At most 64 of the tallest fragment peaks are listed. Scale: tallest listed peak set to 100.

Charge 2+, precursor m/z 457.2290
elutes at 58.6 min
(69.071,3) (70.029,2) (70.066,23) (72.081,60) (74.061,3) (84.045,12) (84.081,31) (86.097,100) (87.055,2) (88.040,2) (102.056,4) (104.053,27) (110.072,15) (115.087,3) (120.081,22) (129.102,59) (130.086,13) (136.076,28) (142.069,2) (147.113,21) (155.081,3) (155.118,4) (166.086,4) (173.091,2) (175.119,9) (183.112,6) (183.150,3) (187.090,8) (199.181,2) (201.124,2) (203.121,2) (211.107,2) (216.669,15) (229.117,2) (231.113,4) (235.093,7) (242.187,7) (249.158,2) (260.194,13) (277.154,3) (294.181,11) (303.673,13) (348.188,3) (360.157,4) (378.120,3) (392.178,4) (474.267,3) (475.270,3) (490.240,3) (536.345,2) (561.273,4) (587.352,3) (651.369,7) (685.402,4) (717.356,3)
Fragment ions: 147.113 = y1 | 260.194 = y2 | 536.345 = y4 | 651.369 = y5 | 378.120 = b3 | 129.102 = y1-H2O | 130.086 = y1-NH3 | 242.187 = y2-H2O | 235.093 = a2 | 360.157 = int. MDL | 84.081 = imm(K-NH3) | 86.097 = imm(L/I) | 88.040 = imm(D) | 104.053 = imm(M) | 136.076 = imm(Y)
Candidate sequences:
- MMDLYLK: 90%
Mods: none; Matched intensity: 54%; Backbone bonds with an ion: 4 of 6; Protein: Nucleoid-associated protein (IGS65_002840, A0AAX1K402); Position in protein: 1-7; Taxon: Streptococcus mutans; Residues whose order the peaks leave open: L4-Y5

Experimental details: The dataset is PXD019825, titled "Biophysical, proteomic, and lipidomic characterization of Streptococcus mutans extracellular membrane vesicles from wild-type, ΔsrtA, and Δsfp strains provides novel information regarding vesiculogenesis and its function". The sample was taken from Streptococcus mutans serotype C. Bligh and Dyer protein extraction, trypsin/Lys-C digestion, nanoLC on C18 with a 260 min gradient, Q Exactive HF Orbitrap, label-free, data-dependent acquisition. Experimental condition: material: cytoplasmic membrane; medium: Terleckyj defined medium; genotype: wild type. The digestion used trypsin. These spectra were measured on Q Exactive HF.